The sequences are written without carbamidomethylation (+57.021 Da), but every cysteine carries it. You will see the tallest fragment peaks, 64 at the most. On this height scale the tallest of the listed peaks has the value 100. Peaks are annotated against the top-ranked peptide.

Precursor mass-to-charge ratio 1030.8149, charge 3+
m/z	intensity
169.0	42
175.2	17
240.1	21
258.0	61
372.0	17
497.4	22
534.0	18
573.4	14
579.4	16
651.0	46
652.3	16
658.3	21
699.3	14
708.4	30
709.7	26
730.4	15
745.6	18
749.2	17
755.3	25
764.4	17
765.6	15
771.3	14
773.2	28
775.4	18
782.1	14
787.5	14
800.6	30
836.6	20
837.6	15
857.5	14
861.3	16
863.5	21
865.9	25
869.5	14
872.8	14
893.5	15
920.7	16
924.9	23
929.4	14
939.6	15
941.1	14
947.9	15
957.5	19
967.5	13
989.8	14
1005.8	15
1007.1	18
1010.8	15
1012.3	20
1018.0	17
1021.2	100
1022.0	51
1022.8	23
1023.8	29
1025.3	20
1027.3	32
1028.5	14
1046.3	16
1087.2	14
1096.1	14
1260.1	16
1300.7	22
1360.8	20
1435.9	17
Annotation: y(6) 708.4, y(11) 1300.7, y(11)^2 651.0, y(13)^2 +FD 782.1, y(15)^2 +PA 865.9, b(5) 573.4, b(13) 1360.8, y(8)-NH3 957.5, b(7)-H2O 699.3, b(10)-H2O 1028.5
Peptide candidates:
1. RVMADGSDLTDAQPAFDPQTHEPMVSFK (prob. 90%)
PTMs: none
Monoisotopic mass: 3089.4223 Da
Precursor error: +0.2 ppm
Protein: Protein translocase subunit SecD (secD, A0A1S1P3C0)
Location: 253-280
Species: Methylorubrum extorquens
Order not fixed by the main ion series: R1-D5, G6-Q13, P14-A15, F16-D17, P18-E22, P23-K28

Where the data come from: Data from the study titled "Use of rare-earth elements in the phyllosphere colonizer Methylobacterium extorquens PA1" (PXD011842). The analysed material came from Methylorubrum extorquens PA1. The sample: strain: PA1; material: bacterial cells. Proteins were subjected to digestion with trypsin. Data were collected with HCD fragmentation on Orbitrap Fusion. The fragment scans are low resolution (about ±0.5 m/z).